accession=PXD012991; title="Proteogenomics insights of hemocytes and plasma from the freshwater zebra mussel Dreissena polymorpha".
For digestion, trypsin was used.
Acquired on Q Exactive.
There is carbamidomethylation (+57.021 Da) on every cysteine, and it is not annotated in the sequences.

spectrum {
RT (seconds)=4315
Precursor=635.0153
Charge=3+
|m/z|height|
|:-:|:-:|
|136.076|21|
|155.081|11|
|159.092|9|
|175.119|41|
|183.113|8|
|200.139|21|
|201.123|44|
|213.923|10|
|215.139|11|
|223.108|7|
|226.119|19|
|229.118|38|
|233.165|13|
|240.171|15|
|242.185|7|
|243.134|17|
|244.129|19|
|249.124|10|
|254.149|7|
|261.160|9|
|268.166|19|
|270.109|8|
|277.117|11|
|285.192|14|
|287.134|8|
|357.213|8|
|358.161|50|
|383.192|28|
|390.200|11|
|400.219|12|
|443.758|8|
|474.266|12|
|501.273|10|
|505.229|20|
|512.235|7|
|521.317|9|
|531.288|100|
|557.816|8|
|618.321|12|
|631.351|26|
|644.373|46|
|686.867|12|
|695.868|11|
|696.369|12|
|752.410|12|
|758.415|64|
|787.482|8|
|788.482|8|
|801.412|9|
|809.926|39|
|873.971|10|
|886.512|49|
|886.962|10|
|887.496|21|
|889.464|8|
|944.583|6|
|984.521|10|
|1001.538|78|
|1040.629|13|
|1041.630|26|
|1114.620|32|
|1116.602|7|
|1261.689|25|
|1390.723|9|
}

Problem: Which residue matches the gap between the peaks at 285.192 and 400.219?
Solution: Taking the difference yields 115.027, in agreement with aspartate (D), residue mass 115.027.

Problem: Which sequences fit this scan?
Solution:
1. LK(carb)DLEFIDKNIGGLER, 85%
2. (carb)-LKDLEFIDKNIGGLER, 5%
Too few site-determining ions to place the modification firmly.

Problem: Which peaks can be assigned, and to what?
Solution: {"y1": 175.119, "y4": 474.266, "y5": 531.288, "y6": 644.373, "y7": 758.415, "y8": 886.512, "y8^2+": 443.758, "y9": 1001.538, "y9^2+": 501.273, "y10": 1114.620, "y10^2+": 557.816, "y11": 1261.689, "y11^2+": 631.351, "y12": 1390.723, "y12^2+": 695.868, "y13^2+": 752.410, "y14^2+": 809.926, "b2": 285.192, "b3": 400.219, "y2-NH3": 287.134, "y14-NH3^2+": 801.412, "y15-NH3^2+": 886.962, "b2-NH3": 268.166, "b3-NH3": 383.192, "internal-DL-CO": 201.123, "internal-LE-CO": 215.139, "internal-DL": 229.118, "internal-FI-CO": 233.165, "internal-LE": 243.134, "internal-DK": 244.129, "internal-EF-CO": 249.124, "internal-FI": 261.160, "internal-EF": 277.117, "internal-IDK": 357.213, "internal-DLE": 358.161, "internal-LEF": 390.200, "internal-DLEF": 505.229, "y12^2+ isotope": 696.369}

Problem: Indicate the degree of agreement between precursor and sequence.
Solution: Using the theoretical m/z of 635.0143, one obtains an error of +1.6 ppm.

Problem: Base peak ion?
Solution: Ion y5 is the peak at m/z 531.288: the last 5 residues (GGLER), charge 1+.

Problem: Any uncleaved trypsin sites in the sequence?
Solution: 1, on the C-terminal side of K9.

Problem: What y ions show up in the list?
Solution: y1, y4, y5, y6, y7, y8, y9, y10, y11, y12, y13 and y14.